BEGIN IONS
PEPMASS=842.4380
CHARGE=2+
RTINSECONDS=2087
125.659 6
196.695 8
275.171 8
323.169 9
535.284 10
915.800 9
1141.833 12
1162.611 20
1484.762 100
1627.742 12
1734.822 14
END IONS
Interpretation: QAPPQPLSQTTPYQK 90%
Modified residues: none | Elemental formula: C75H118N20O24 | Theoretical neutral mass: 1682.8628 Da | Intensity explained: 71% | Backbone bonds with an ion: 4 of 14 | Protein: B box-type domain-containing protein (GSPATT00028657001, A0BGF5) | Protein positions: 357-371 | Taxon: Paramecium tetraurelia | Residues whose order the peaks leave open: Q1-A2, P3-Q5, P6-T11, P12-Y13, Q14-K15
Assignments: 275.171 (y(2)); 323.169 (int PPQ); 535.284 (y(4)); 1162.611 (y(10)); 1484.762 (y(13))

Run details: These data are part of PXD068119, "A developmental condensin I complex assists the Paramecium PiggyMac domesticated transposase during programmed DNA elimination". Sample source (organism): Paramecium tetraurelia. The study asks how the Paramecium PiggyMac (Pgm) domesticated transposase and its PgmL partners are targeted during programmed DNA elimination. Proximity labelling proteomes of Pgm and PgmL4a revealed condensin I subunits, and immunoprecipitations of a developmental condensin tested its physical links to the cleavage machinery. Cleavage enzyme: trypsin. Source instrument: timsTOF Pro 2.